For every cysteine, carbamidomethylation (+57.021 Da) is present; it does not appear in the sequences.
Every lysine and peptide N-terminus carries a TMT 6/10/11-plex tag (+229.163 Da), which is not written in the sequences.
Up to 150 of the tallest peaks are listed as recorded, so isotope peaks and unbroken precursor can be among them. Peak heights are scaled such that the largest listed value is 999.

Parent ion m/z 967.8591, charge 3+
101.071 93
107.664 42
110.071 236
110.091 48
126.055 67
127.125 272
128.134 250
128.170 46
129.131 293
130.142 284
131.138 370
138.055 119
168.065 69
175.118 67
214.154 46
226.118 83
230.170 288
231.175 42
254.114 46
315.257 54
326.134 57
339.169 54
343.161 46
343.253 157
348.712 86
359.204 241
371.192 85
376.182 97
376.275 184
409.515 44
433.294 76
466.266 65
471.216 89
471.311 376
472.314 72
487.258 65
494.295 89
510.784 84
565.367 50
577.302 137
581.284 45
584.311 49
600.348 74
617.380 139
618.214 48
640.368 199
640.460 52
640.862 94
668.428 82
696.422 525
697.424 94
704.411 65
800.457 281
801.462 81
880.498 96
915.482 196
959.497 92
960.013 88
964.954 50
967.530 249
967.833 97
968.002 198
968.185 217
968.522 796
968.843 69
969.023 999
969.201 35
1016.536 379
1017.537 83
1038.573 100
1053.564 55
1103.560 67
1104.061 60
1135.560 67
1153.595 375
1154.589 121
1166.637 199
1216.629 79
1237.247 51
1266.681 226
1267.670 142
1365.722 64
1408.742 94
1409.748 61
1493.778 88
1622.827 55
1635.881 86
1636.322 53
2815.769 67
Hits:
* LQPQPSSAQLEQVLHTN(deam)SLLQPSR | 99%
Modifications: deamidation on N17 | Chemical formula: C123[13C]4H210N35[15N]O41 | Calculated monoisotopic mass: 2900.5559 Da | Mass error: -0.1 ppm | Share of listed intensity explained: 58% | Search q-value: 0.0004 | Protein's organism: Gallus gallus | Order not fixed by the main ion series: P3-Q4, P5-S6, S7-A8, S18-L19, P22-S23
Peak assignments: imm Q 101.071 | imm H 110.071 | reporter ion 127.125 | reporter ion 128.134 | reporter ion 129.131 | reporter ion 130.142 | reporter ion 131.138 | y1 175.118 | int(QP) 226.118 | cleaved tag 230.170 | cleaved tag isotope 231.175 | a1 315.257 | int(PSSA) 343.161 | b1 343.253 | y6-17^2 348.712 | y3 359.204 | int(QLE) 371.192 | int(PSSAQ) 471.216 | b2 471.311 | b2 isotope 472.314 | y4 487.258 | y10^2 577.302 | y5 600.348 | a4 668.428 | b4 696.422 | b4 isotope 697.424 | y7 800.457 | y7 isotope 801.462 | b6 880.498 | y8 915.482 | y17-17^2 959.497 | y9 1016.536 | y9 isotope 1017.537 | b8 1038.573 | y20^2 1103.560 | y20^2 isotope 1104.061 | y10-18 1135.560 | y10 1153.595 | y10 isotope 1154.589 | b9 1166.637 | y11 1266.681 | y12 1365.722 | b11 1408.742 | b11 isotope 1409.748 | y13 1493.778 | y14 1622.827 | b13 1635.881

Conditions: The sample was taken from Gallus gallus. The sample: strain: specific-pathogen-free chicken; material: bursa of Fabricius; fraction: 5. The enzyme used for digestion was trypsin. Spectra from Q Exactive Plus, fragmentation method HCD.